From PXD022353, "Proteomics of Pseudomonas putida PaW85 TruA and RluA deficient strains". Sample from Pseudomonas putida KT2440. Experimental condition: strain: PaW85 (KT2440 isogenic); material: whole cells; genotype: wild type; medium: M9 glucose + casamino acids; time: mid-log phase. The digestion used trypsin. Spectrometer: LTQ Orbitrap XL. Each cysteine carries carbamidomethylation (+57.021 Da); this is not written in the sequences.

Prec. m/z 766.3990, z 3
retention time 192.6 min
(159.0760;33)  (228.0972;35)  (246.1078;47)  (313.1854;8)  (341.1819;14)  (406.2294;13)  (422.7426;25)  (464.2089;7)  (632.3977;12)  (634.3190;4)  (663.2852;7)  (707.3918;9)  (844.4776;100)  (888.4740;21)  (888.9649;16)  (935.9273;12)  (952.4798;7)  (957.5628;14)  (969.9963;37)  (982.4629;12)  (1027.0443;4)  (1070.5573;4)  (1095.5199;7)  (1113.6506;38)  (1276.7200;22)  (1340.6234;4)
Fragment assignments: 406.23 y4, 632.40 y6, 844.48 y8, 422.74 y8++, 957.56 y9, 1113.65 y11, 1276.72 y12, 707.39 y13++, 888.47 y16++, 970.00 y17++, 159.08 b2, 246.11 b3, 1340.62 b12, 228.10 b3-H2O, 341.18 b4-H2O
Top hit: TGSLYAYQHYGVIPDILTSAK
Confidence: almost certain, 99%
Modified residues: none
Elemental formula: C106H161N25O32
Calculated monoisotopic mass: 2296.1739 Da
Error: +0.5 ppm
Matched intensity: 83%
Bond coverage: 11 of 20
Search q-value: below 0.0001
Source protein: Acetylornithine aminotransferase (argD, P59319)
Measured neutral mass: 2296.175 Da
Residues whose order the peaks leave open: T1-G2, A6-Q8, G11-V12, P14-D15, T18-K21